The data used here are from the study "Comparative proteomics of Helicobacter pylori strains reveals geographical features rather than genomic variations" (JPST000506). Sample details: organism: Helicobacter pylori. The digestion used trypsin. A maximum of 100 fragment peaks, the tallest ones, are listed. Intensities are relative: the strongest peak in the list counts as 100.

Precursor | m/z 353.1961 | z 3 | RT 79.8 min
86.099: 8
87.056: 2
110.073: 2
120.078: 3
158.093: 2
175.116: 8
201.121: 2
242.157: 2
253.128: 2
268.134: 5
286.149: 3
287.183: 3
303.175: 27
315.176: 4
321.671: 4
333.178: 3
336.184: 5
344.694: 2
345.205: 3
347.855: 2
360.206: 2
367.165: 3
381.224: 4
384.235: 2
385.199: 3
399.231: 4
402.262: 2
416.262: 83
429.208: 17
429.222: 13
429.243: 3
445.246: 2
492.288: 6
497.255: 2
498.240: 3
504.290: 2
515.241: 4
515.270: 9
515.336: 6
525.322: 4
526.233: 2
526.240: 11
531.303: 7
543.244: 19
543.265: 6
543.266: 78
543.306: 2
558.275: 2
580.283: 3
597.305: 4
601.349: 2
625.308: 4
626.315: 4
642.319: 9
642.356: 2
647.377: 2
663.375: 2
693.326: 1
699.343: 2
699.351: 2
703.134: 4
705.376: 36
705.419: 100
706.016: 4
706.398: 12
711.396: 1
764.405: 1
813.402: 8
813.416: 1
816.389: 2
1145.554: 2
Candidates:
#1 (cam)-RTNNVLQR [possible, 60%]
Neutral mass: 1056.566 Da
What each peak is:
86.099 → imm(L/I)
87.056 → imm(N)
158.093 → b_2++
175.116 → y_1
286.149 → y_2-NH3
287.183 → a_2
303.175 → y_2
315.176 → b_2
321.671 → b_5++
399.231 → y_3-NH3
416.262 → y_3
429.208 → int TNNV
429.222 → b_3
515.270 → a_4
515.336 → y_4
526.240 → b_4-NH3
543.265 → b_4
625.308 → b_5-NH3
642.319 → b_5